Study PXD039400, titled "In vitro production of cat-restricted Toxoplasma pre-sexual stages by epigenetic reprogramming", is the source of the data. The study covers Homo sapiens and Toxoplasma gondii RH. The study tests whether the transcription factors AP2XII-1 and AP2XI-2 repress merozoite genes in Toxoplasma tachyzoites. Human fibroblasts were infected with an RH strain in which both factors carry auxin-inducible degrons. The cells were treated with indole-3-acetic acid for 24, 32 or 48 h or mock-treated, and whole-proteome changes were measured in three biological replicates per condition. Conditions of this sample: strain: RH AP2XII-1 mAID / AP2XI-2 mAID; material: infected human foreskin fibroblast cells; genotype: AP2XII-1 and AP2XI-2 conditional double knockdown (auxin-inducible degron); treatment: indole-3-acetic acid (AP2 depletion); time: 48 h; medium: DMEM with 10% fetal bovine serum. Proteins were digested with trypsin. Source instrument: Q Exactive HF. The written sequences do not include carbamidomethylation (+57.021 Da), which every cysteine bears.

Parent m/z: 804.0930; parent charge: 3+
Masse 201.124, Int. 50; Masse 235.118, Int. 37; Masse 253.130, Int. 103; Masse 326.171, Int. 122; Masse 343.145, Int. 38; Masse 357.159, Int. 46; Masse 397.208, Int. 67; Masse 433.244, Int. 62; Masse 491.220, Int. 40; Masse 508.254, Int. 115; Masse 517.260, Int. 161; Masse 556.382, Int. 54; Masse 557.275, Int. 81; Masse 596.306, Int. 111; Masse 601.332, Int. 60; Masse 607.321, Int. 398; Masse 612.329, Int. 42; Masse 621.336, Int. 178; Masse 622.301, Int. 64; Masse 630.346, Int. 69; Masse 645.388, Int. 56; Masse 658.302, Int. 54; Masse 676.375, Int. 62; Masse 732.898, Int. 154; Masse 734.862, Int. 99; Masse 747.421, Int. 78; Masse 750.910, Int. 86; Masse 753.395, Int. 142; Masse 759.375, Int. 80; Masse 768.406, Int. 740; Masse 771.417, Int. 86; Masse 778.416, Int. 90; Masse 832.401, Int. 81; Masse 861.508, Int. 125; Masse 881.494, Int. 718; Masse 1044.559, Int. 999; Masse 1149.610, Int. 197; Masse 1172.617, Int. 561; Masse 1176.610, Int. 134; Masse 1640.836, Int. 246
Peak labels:
508.254 y4
621.336 y5 +L
768.406 y6 +F
881.494 y7 +I
1044.559 y8 +Y
1172.617 y9 +Q
201.124 b2 +LS
557.275 b5 +CPV
771.417 b7 +TL
491.220 y4-NH3
343.145 b3-H2O
753.395 b7-H2O
1149.610 b11-H2O
326.171 PLD internal
357.159 CPV internal
397.208 PLDA internal
596.306 PLDAAQ internal
Peptide matches:
  LSCPVTLPLDAAQYIFLTTMR, strong
Theoretical neutral mass: 2409.2436 Da
Precursor error: +5.6 ppm
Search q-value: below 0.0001
Taxon: Toxoplasma gondii